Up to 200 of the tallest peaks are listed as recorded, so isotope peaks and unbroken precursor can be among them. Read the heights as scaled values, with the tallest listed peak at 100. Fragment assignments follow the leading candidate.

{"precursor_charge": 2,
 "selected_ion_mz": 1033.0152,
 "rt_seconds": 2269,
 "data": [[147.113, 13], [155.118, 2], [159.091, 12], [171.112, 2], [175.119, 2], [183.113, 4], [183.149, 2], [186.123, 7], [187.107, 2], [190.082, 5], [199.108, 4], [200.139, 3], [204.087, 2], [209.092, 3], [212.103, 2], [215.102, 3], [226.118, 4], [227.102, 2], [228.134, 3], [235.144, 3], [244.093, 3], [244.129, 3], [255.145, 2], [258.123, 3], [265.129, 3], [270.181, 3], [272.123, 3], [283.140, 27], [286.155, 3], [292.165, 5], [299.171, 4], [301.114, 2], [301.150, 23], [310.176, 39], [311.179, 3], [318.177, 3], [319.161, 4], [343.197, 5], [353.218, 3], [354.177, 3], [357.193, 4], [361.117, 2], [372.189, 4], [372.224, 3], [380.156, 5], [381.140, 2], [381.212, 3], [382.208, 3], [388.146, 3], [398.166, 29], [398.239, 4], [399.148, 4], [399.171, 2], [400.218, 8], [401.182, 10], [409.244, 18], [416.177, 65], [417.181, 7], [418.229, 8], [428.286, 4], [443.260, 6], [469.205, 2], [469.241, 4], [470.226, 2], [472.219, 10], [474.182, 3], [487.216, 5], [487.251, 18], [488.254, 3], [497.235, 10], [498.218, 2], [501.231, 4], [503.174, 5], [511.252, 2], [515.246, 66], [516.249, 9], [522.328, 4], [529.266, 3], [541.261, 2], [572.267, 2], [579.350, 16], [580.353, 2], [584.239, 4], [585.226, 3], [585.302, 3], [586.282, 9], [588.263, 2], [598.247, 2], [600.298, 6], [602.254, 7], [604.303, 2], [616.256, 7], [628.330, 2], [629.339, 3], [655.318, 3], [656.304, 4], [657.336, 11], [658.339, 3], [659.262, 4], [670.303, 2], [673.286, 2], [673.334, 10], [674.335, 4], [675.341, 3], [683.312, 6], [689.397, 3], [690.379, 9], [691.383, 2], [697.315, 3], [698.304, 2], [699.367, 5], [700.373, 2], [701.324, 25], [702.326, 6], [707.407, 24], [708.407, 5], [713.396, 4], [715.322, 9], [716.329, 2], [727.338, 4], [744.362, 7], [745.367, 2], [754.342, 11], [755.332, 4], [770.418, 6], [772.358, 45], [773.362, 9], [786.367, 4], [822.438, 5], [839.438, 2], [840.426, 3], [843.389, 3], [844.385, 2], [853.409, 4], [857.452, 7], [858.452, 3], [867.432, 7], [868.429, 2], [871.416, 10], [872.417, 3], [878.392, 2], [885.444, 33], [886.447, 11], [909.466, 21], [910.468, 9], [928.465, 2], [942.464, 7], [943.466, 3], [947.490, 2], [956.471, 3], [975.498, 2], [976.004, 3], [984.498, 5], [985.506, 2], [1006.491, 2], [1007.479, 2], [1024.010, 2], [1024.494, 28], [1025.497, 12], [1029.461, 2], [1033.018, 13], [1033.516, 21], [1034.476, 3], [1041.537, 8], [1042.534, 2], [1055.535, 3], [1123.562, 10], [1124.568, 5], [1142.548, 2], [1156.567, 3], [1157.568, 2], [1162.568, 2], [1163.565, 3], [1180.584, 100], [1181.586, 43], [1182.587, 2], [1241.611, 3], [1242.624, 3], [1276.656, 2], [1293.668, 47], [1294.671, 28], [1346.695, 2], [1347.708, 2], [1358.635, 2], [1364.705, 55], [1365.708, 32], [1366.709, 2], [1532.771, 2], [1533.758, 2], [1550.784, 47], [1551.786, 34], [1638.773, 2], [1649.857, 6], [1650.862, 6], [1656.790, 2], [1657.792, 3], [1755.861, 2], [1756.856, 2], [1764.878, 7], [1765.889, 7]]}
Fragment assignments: 147.11 y1, 159.09 Imm-W, 171.11 int(IG), 186.12 int(GK), 187.11 int(DV-CO), 215.10 int(DV), 244.09 int(DQ), 244.13 int(KD), 258.12 int(WA), 270.18 int(IGV), 272.12 int(GVD), 283.14 b3-H2O, 286.16 int(VW), 292.17 y2-H2O, 299.17 int(QGL), 301.11 int(DQG), 301.15 b3, 310.18 y2, 311.18 y2 M+1, 343.20 int(KDV), 357.19 int(VWA), 388.15 int(SDQG), 398.17 b4-H2O, 398.24 int(QGLV), 399.15 b4-NH3, 399.17 b4-H2O M+1, 400.22 int(GKDV), 401.18 int(DVW), 409.24 y3, 416.18 b4, 417.18 b4 M+1, 472.22 int(DVWA), 487.25 a5, 488.25 a5 M+1, 497.24 b5-H2O, 498.22 b5-NH3, 515.25 b5, 516.25 b5 M+1, 522.33 y4, 579.35 y5, 580.35 y5 M+1, 673.33 a6, 674.34 a6 M+1, 675.34 a6 M+2, 683.31 b6-H2O, 690.38 y6-NH3, 691.38 y6-NH3 M+1, 701.32 b6, 702.33 b6 M+1, 707.41 y6, 708.41 y6 M+1, 744.36 a7, 745.37 a7 M+1, 755.33 b7-NH3, 772.36 b7, 773.36 b7 M+1, 822.44 y7, 857.45 a8, 858.45 a8 M+1, 867.43 b8-H2O, 868.43 b8-H2O M+1, 885.44 b8, 886.45 b8 M+1, 909.47 y8, 910.47 y8 M+1, 942.46 b9, 943.47 b9 M+1, 975.50 y18++, 976.00 y18++ M+1, 1006.49 y9-H2O, 1024.01 precursor-H2O++, 1024.49 y9, 1025.50 y9 M+1, 1033.02 precursor++, 1033.52 precursor++ M+1, 1041.54 b10, 1042.53 b10 M+1, 1123.56 y10, 1124.57 y10 M+1, 1156.57 b11, 1157.57 b11 M+1, 1162.57 y11-H2O, 1163.57 y11-NH3, 1180.58 y11, 1181.59 y11 M+1, 1182.59 y11 M+2, 1293.67 y12, 1294.67 y12 M+1, 1346.70 y13-H2O, 1347.71 y13-H2O M+1, 1364.71 y13, 1365.71 y13 M+1, 1366.71 y13 M+2, 1532.77 y14-H2O, 1550.78 y14, 1551.79 y14 M+1, 1638.77 b16-H2O, 1649.86 y15, 1650.86 y15 M+1, 1656.79 b16, 1657.79 b16 M+1, 1755.86 b17, 1756.86 b17 M+1, 1764.88 y16, 1765.89 y16 M+1
Matches:
* N(+0.98)GKDVWAIGVDSDQGLVYK | probable
Mods: deamidation on N1 | Calculated monoisotopic mass: 2064.0164 Da | Mass error: -0.3 ppm | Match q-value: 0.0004 | Protein: Basic membrane protein family protein (COPRO5265_0859, B5Y8V0) | Protein positions: 267-285 | Observed mass: 2064.016 Da | Order not shown by the fragments: G2-K3

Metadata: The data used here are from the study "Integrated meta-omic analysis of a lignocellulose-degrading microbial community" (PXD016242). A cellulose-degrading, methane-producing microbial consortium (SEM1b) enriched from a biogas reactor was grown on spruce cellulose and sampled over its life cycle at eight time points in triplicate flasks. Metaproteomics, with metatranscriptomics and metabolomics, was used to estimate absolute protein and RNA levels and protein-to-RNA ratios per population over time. Conditions of this sample: organism: SEM1b microbial consortium (Ruminiclostridium thermocellum, Coprothermobacter proteolyticus, Methanothermobacter thermautotrophicus and others); material: cells from culture; medium: spruce cellulose medium; time: 13 h. Protease: trypsin. Run on Q Exactive, fragmented with HCD.